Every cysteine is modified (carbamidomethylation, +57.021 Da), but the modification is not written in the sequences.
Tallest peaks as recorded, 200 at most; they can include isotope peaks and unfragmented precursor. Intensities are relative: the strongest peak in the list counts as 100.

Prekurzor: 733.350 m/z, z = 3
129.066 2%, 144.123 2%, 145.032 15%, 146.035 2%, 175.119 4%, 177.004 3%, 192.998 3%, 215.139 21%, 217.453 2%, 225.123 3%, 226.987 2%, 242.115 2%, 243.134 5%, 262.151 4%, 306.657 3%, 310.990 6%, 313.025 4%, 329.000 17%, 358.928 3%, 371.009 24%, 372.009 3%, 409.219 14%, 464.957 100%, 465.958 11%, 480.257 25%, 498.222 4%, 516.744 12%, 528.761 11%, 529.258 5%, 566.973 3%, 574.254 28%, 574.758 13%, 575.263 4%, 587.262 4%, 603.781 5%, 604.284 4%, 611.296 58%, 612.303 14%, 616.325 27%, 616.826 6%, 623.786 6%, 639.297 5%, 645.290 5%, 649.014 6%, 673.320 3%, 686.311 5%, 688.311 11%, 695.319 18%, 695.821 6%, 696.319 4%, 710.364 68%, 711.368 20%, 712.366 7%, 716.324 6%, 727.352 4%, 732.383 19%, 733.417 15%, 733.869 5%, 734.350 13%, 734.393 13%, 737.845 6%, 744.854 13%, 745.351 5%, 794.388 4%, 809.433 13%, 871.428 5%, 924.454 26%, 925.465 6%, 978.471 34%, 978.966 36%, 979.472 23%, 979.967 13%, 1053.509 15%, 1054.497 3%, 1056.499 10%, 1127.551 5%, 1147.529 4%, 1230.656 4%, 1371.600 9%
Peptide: Q[Deamidated]LPPHSIDQGAEDVVMAFSR
Confidence: 90%
Alternative assignments: none
Mods: deamidation on Q1; Molecular formula: C95H148N26O32S; Bond coverage: 10 of 19; Organism: Homo sapiens; Neutral mass: 2197.028 Da
Peak annotations:
ion	m/z
int GA	129.07
y1	175.12
a2	215.14
b2-H2O	225.12
b2	243.13
y2	262.15
y3	409.22
y4	480.26
b10-H2O^2	528.76
b10-H2O^2+i	529.26
y5	611.30
y5+i	612.30
b13-H2O^2	686.31
b13^2	695.32
b13^2+i	695.82
b13^2+2i	696.32
y6	710.36
y6+i	711.37
y6+2i	712.37
prec-H2O^3	727.35
b14^2	744.85
b14^2+i	745.35
b15^2	794.39
y7	809.43
b8-H2O	871.43
y8	924.45
y8+i	925.47
y18^2	978.47
y18^2+i	978.97
y18^2+2i	979.47
y18^2+3i	979.97
y9	1053.51
b11-H2O	1127.55

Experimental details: The sample was sourced from Homo sapiens. Fragmentation type: HCD.